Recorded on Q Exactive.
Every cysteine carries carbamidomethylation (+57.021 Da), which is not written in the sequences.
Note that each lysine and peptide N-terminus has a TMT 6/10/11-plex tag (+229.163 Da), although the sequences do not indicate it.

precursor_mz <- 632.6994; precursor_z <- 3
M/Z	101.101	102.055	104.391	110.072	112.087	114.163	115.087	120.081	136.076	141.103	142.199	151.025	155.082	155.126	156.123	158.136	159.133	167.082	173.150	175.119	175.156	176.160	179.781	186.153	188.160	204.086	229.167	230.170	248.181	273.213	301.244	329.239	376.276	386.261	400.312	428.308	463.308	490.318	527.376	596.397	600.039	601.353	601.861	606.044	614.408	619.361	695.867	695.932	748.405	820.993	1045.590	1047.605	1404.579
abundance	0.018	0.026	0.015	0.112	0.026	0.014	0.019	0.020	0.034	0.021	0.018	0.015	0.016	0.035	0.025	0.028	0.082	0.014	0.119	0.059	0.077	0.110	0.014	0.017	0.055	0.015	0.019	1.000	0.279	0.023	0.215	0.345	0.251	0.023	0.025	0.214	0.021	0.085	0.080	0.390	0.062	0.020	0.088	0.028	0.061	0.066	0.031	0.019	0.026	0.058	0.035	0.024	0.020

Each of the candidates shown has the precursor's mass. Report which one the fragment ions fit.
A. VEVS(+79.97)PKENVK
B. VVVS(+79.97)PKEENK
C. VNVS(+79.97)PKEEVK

B
For the b and y ions, the match counts are 2 for A, 8 for B and 2 for C.

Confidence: confident, 99%
Fragment annotation: 102.055 (imm(E)), 230.170 (intact tag), 301.244 (a1), 329.239 (b1), 376.276 (y1), 400.312 (a2), 428.308 (b2), 490.318 (y2), 527.376 (b3), 596.397 (b4-H3PO4), 600.039 (parent-H3PO4+++), 601.353 (y3-H2O), 601.861 (y6++), 619.361 (y3), 748.405 (y4)